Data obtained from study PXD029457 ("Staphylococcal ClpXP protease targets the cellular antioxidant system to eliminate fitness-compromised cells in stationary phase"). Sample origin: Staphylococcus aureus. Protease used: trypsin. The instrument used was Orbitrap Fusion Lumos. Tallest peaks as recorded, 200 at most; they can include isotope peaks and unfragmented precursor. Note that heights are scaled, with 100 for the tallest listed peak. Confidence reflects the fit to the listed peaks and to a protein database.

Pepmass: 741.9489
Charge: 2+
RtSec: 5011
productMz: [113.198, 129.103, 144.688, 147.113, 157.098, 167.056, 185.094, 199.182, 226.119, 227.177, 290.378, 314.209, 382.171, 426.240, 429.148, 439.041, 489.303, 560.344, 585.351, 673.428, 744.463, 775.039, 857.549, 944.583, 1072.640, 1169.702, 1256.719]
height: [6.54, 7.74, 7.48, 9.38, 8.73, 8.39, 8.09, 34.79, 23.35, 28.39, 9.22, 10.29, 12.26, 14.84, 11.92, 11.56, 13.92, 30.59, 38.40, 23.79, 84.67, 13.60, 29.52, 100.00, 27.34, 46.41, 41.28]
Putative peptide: LISPQSIAIATAAVK 99%
Calculated monoisotopic mass: 1481.8817 Da
Mass error: +1.0 ppm
Share of listed intensity explained: 86%
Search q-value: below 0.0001
Observed mass: 1481.883 Da
Annotation:
m/z 147.113: y1 +K
m/z 489.303: y5
m/z 560.344: y6 +A
m/z 673.428: y7 +I
m/z 744.463: y8 +A
m/z 857.549: y9 +I
m/z 944.583: y10 +S
m/z 1072.640: y11 +Q
m/z 1169.702: y12 +P
m/z 585.351: y12(2+)
m/z 1256.719: y13 +S
m/z 227.177: b2 +LI
m/z 314.209: b3 +S
m/z 129.103: y1-18
m/z 199.182: a2
m/z 157.098: internal SP-28
m/z 185.094: internal SP
m/z 226.119: internal PQ